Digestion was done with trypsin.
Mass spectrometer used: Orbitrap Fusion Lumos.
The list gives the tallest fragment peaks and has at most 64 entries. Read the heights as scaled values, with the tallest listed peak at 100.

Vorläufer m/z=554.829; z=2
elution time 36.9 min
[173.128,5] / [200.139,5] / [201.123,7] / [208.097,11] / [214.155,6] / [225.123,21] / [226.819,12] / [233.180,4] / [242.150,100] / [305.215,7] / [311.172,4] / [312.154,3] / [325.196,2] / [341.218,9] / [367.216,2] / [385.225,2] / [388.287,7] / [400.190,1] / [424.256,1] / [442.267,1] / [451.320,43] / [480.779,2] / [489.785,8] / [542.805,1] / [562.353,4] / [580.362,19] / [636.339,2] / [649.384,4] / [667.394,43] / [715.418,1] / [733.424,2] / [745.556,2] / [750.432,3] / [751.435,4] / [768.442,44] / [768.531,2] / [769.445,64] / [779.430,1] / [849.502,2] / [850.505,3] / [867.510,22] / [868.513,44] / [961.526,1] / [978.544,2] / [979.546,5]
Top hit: LQVTSEK[TMTpro] - 99%
Calculated mass: 1107.6460 Da; Share of listed intensity explained: 64%; Bond coverage: 5 of 6; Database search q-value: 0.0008; Observed mass: 1107.643 Da; Order not shown by the fragments: L1-Q2
Marked peaks: {"173.128": "internal VT-CO", "201.123": "internal VT", "214.155": "a2", "225.123": "b2-NH3", "242.150": "b2", "305.215": "tag ion", "341.218": "b3", "424.256": "b4-H2O", "442.267": "b4", "451.320": "y1", "562.353": "y2-H2O", "580.362": "y2", "649.384": "y3-H2O", "667.394": "y3", "750.432": "y4-H2O", "768.442": "y4", "849.502": "y5-H2O", "867.510": "y5", "978.544": "y6-NH3"}